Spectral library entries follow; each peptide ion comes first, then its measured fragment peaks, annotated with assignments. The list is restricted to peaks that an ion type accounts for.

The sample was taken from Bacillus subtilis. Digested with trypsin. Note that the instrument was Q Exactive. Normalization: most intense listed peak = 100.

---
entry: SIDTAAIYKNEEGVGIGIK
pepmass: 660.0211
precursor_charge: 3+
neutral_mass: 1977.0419
ms2:
  - [129.1022, 16, "y1-H2O"]
  - [130.0859, 3, "y1-NH3"]
  - [136.0749, 7, "immonium Y"]
  - [147.1130, 7, "y1"]
  - [173.1286, 100, "a2"]
  - [189.0869, 2, "internal DT-CO"]
  - [199.0702, 4, "internal DT-H2O"]
  - [201.1237, 21, "b2"]
  - [217.0822, 7, "internal DT"]
  - [229.1167, 2, "internal ID"]
  - [244.1660, 4, "y5++"]
  - [270.1060, 5, "internal DTA-H2O"]
  - [288.1202, 9, "internal DTA"]
  - [292.1652, 5, "internal YK"]
  - [316.1497, 7, "b3"]
  - [317.2180, 8, "y3"]
  - [359.1548, 15, "internal DTAA"]
  - [417.1983, 3, "b4"]
  - [430.3030, 3, "y4"]
  - [470.2212, 2, "b5-H2O"]
  - [487.3196, 8, "y5"]
  - [541.2588, 3, "b6-H2O"]
  - [559.2666, 3, "b6"]
  - [572.3269, 5, "y11++"]
  - [643.4129, 8, "y7"]
  - [653.8470, 8, "y12++"]
  - [654.3578, 7, "p-NH3+++"]
  - [710.4022, 5, "y13++"]
  - [745.9090, 11, "y14++"]
  - [772.4547, 7, "y8"]
  - [781.4227, 6, "y15++"]
  - [831.9487, 7, "y16++"]
  - [880.4614, 6, "y17-H2O++"]
  - [889.4684, 28, "y17++"]
  - [901.4991, 4, "y9"]
  - [1015.5557, 13, "y10"]
  - [1143.6432, 7, "y11"]
  - [1306.7147, 10, "y12"]
Reliability: 99%